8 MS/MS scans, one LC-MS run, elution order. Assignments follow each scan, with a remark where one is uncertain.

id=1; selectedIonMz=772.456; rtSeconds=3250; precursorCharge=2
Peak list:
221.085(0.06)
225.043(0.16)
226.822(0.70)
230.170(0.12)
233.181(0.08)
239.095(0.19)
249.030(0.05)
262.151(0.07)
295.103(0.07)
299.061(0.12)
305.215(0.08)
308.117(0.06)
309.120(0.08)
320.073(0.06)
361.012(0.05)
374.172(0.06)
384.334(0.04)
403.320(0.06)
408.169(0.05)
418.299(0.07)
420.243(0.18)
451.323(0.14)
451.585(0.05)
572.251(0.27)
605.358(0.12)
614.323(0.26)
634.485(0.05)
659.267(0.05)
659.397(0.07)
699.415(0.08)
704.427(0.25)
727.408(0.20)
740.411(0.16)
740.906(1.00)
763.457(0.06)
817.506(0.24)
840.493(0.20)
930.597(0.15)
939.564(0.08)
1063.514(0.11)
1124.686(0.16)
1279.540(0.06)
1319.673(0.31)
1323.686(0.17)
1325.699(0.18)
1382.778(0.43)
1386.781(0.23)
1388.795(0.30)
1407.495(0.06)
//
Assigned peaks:
* 451.323 = y1 +K(tmtpro)
* 605.358 = y3 +N(-nh3)G
* 704.427 = y4 +V
* 817.506 = y5 +I
* 930.597 = y6 +L
* 1124.686 = y8 +GH
* 420.243 = b1 +(tmtpro)-D
* 614.323 = b3 +GH
* 727.408 = b4 +L
* 840.493 = b5 +I
* 939.564 = b6 +V
* 699.415 = a4
* 763.457 = p-H2O++
* 305.215 = whole tag
Putative IDs:
#1 (tmtpro)-DGHLIVN(-nh3)GK(tmtpro): 75%

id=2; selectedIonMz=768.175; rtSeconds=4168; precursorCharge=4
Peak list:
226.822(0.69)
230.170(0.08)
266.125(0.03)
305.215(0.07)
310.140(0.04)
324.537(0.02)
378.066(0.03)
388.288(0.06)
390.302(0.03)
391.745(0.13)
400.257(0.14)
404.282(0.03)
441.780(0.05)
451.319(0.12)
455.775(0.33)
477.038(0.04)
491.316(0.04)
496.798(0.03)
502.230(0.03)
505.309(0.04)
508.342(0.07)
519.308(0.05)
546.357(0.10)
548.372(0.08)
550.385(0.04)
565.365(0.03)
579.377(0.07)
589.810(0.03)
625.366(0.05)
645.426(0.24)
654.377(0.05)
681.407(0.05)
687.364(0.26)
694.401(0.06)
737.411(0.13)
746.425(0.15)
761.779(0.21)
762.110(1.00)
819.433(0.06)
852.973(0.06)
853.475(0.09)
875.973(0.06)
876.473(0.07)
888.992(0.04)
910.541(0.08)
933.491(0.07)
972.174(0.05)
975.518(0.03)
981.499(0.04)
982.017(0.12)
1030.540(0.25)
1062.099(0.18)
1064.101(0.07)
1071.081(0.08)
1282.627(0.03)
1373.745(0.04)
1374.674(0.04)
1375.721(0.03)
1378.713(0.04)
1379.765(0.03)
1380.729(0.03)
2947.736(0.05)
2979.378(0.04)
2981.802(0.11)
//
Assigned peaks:
* 654.377 = y10++
* 819.433 = y14++
* 875.973 = y15++ +L
* 933.491 = y16++ +D
* 982.017 = y17++ +P
* 1030.540 = y18++ +P
* 687.364 = y18+++
* 546.357 = b3 +(tmtpro)-GLA
* 645.426 = b4 +V
* 391.745 = b5++ +H
* 910.541 = b6 +Q
* 455.775 = b6++
* 505.309 = b7++ +V
* 1071.081 = y19-H2O++
* 496.798 = b7-NH3++
* 310.140 = internal-PPD
* 305.215 = whole tag
* 876.473 = y15++ iso1
Putative IDs:
#1 (tmtpro)-GLAVHQVPPDLSGGEAAGEAMLGK(tmtpro)R at M+1: 90%

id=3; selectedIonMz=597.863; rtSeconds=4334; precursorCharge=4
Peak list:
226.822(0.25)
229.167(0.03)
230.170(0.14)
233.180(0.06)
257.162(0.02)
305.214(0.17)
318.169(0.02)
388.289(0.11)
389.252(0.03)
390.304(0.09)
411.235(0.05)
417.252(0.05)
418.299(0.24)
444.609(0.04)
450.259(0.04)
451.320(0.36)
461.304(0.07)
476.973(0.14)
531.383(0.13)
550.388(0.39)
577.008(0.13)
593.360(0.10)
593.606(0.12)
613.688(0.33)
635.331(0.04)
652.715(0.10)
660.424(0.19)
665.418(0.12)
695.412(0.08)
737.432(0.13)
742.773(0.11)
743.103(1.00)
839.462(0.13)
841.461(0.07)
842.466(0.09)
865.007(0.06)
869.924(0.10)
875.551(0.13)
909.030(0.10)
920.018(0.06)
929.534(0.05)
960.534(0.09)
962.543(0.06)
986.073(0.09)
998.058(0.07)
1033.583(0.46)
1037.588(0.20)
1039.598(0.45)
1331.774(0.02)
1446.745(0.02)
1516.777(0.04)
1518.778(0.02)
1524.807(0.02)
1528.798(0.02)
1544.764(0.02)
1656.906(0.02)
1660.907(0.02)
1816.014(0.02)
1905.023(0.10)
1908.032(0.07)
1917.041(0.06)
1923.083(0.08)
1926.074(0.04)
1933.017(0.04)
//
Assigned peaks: -
Putative IDs: no peptide assigned

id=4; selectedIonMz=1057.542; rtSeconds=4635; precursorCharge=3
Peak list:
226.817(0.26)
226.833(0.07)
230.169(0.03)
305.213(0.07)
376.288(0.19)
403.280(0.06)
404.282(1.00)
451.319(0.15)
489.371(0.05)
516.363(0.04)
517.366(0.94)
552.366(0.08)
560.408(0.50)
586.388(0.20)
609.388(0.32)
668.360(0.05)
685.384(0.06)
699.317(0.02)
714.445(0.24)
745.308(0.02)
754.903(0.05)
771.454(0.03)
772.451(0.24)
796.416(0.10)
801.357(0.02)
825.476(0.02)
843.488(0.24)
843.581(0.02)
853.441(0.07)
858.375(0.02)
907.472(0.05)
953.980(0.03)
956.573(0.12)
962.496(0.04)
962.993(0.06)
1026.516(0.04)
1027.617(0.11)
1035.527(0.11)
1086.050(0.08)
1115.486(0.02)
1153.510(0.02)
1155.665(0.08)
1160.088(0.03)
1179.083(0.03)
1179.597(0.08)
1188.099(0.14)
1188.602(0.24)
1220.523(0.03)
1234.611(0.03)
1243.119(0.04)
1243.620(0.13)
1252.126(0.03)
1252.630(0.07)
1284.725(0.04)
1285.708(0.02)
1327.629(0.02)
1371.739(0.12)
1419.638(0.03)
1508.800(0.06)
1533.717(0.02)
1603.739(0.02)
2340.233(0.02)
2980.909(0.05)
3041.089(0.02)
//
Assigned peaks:
* 451.319 = y1 +K(tmtpro)
* 552.366 = y2 +T
* 609.388 = y3 +G
* 772.451 = y4 +Y
* 843.488 = y5 +A
* 956.573 = y6 +L
* 1027.617 = y7 +A
* 1155.665 = y8 +Q
* 1371.739 = y10 +SE
* 1508.800 = y11 +H
* 754.903 = y11++
* 907.472 = y14++ +GTF
* 1035.527 = y17++ +GAQ
* 1086.050 = y18++ +T
* 1188.099 = y20++ +GF
* 1252.126 = y21++ +Q
* 1327.629 = y22++ +C(triox)
* 404.282 = b1 +(tmtpro)-V
* 517.366 = b2 +I
* 668.360 = b3 +C(triox)
* 796.416 = b4 +Q
* 853.441 = b5 +G
* 825.476 = y5-H2O
* 962.496 = y15-H2O++
* 962.993 = y15-NH3++
* 1026.516 = y17-H2O++
* 1179.083 = y20-H2O++
* 1243.119 = y21-H2O++
* 1243.620 = y21-NH3++
* 376.288 = a1
* 489.371 = a2
* 305.213 = whole tag
* 1188.602 = y20++ iso1
* 1252.630 = y21++ iso1
Putative IDs:
#1 (tmtpro)-VIC(triox)QGFTGAQGTFHSEQALAYGTK(tmtpro): 75%
#2 (tmtpro)-VIC(triox)QGFTGAQGTFHSEQAIAYGTK(tmtpro): 10%

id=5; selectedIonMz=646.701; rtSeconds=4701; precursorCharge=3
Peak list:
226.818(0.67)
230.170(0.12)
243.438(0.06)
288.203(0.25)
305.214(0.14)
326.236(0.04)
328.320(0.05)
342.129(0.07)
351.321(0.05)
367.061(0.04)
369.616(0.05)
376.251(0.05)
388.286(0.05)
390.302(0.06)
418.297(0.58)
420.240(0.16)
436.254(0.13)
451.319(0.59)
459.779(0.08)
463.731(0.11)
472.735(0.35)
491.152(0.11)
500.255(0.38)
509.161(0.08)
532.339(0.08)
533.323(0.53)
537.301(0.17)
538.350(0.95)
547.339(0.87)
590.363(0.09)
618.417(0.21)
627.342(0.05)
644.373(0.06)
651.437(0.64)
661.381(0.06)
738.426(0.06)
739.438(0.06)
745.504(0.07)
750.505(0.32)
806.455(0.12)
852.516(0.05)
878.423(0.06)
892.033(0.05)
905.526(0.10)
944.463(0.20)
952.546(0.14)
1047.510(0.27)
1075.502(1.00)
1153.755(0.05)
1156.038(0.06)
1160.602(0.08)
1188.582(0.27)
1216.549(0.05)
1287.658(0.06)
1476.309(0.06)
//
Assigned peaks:
* 451.319 = y1 +K(tmtpro)
* 538.350 = y2 +S
* 651.437 = y3 +L
* 750.505 = y4 +V
* 418.297 = b1 +(tmtpro)-I
* 547.339 = b2 +E
* 661.381 = b3 +N
* 944.463 = b6 +EN(-nh3)G
* 1075.502 = b7 +M
* 1188.582 = b8 +I
* 1287.658 = b9 +V
* 390.302 = a1
* 1047.510 = a7
* 305.214 = whole tag
Putative IDs:
#1 (tmtpro)-IENEN(-nh3)GMIVLSK(tmtpro): 65%

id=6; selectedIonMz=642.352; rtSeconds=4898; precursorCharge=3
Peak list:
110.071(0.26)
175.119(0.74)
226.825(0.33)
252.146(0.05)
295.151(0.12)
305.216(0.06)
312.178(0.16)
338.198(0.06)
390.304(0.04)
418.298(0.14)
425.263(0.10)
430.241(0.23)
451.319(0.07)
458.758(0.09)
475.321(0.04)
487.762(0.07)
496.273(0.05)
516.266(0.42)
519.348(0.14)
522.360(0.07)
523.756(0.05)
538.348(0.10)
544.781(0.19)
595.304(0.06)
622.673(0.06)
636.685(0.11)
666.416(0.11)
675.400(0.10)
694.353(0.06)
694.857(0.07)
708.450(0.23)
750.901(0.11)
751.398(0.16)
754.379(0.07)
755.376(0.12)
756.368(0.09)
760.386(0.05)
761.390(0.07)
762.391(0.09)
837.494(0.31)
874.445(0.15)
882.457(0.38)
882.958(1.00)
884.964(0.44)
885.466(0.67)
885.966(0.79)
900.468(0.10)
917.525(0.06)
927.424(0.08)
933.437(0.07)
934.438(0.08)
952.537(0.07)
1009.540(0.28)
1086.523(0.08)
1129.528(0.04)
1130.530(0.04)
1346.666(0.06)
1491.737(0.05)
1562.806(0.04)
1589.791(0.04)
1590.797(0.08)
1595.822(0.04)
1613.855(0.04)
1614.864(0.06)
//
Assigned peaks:
* 175.119 = y1 +R
* 312.178 = y2 +H
* 425.263 = y3 +L
* 538.348 = y4 +L
* 708.450 = y6 +GI
* 837.494 = y7 +E
* 1009.540 = y9 +GD
* 754.379 = y13++
* 418.298 = b1 +(tmtpro)-I
* 519.348 = b2 +T
* 666.416 = b3 +F
* 1613.855 = b12
* 295.151 = y2-NH3
* 496.273 = y9-H2O++
* 1129.528 = y10-NH3
* 694.857 = y12-H2O++
* 390.304 = a1
* 636.685 = p-NH3+++
* 110.071 = immonium H
* 305.216 = whole tag
* 1130.530 = y10-NH3 iso1
* 1614.864 = b12 iso1
Putative IDs:
#1 (tmtpro)-ITFIDGDEGILLHR and a sodium ion in place of a proton (+21.982 Da), position not fixed by the fragments: 90%

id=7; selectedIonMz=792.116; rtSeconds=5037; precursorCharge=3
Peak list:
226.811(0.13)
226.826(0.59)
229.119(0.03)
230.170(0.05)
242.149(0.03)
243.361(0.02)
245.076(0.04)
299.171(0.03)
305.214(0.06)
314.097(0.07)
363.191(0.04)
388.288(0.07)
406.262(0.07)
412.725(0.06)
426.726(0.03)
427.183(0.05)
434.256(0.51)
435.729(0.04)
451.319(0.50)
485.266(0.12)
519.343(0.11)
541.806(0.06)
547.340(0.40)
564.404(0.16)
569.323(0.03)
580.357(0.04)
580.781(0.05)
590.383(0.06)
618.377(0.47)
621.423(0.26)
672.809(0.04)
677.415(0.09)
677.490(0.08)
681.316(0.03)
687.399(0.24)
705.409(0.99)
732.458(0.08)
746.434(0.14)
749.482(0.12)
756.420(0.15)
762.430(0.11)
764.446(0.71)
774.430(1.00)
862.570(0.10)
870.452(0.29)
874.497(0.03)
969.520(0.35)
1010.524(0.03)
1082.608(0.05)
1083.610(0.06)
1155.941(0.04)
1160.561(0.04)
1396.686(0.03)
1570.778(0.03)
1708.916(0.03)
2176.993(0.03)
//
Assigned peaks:
* 451.319 = y1 +K(tmtpro)
* 564.404 = y2 +I
* 621.423 = y3 +G
* 749.482 = y4 +Q
* 862.570 = y5 +I
* 569.323 = b2 +(tmtpro)-YT
* 870.452 = b5 +S(fo)SV
* 969.520 = b6 +V
* 1082.608 = b7 +I
* 732.458 = y4-NH3
* 580.357 = y8-H2O++
* 299.171 = internal-IQG
* 305.214 = whole tag
* 1083.610 = b7 iso1
Putative IDs:
#1 (tmtpro)-YTS(fo)SVVIDESVIQGIK(tmtpro): 45%
#2 (tmtpro)-YTSS(fo)VVIDESVIQGIK(tmtpro): 45%

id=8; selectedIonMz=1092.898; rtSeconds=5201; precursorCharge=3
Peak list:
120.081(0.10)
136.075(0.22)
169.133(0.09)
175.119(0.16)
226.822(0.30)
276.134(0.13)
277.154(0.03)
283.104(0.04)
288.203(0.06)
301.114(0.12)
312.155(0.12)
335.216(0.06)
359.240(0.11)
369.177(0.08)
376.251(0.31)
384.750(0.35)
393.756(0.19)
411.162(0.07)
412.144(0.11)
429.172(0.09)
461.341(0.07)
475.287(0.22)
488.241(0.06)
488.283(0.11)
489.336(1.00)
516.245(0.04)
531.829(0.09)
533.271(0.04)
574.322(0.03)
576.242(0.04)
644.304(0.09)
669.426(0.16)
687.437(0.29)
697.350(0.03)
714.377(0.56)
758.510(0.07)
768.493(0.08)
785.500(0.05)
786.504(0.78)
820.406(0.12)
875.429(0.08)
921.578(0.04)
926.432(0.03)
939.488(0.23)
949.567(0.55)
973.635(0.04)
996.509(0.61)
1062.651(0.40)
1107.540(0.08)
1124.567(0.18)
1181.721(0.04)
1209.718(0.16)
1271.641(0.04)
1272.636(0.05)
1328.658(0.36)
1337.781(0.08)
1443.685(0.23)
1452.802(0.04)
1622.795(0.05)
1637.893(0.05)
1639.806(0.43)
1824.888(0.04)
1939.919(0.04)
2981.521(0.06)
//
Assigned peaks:
* 175.119 = y1 +R
* 288.203 = y2 +I
* 359.240 = y3 +A
* 488.283 = y4 +E
* 714.377 = y6 +PE
* 939.488 = y8 +PQ
* 996.509 = y9 +G
* 1124.567 = y10 +Q
* 1271.641 = y11 +F
* 1328.658 = y12 +G
* 1443.685 = y13 +D
* 1639.806 = y15 +PV
* 820.406 = y15++
* 1824.888 = y17 +GQ
* 1939.919 = y18 +N(deam)
* 376.251 = b1 +(tmtpro)-A
* 489.336 = b2 +I
* 687.437 = b4 +PT
* 786.504 = b5 +V
* 949.567 = b6 +Y
* 1062.651 = b7 +L
* 1209.718 = b8 +F
* 1337.781 = b9 +Q
* 1452.802 = b10 +N(deam)
* 1637.893 = b12 +GQ
* 697.350 = y6-NH3
* 1107.540 = y10-NH3
* 875.429 = y16-H2O++
* 669.426 = b4-H2O
* 768.493 = b5-H2O
* 461.341 = a2
* 758.510 = a5
* 921.578 = a6
* 1181.721 = a8
* 276.134 = internal-FQ
* 277.154 = internal-YL
* 301.114 = internal-QN(deam)G
* 312.155 = internal-PVD
* 369.177 = internal-PVDG
* 429.172 = internal-QN(deam)GQ
* 516.245 = internal-PVDGF
* 574.322 = internal-PTVYL
* 644.304 = internal-PVDGFQ
* 120.081 = immonium F
* 136.075 = immonium Y
* 1272.636 = y11 iso1
Putative IDs:
#1 (tmtpro)-AIPTVYLFQN(deam)GQPVDGFQGPQPEEAIR: 99%

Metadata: Peptides were generated by digestion with trypsin. Analysis was carried out on Orbitrap Fusion Lumos.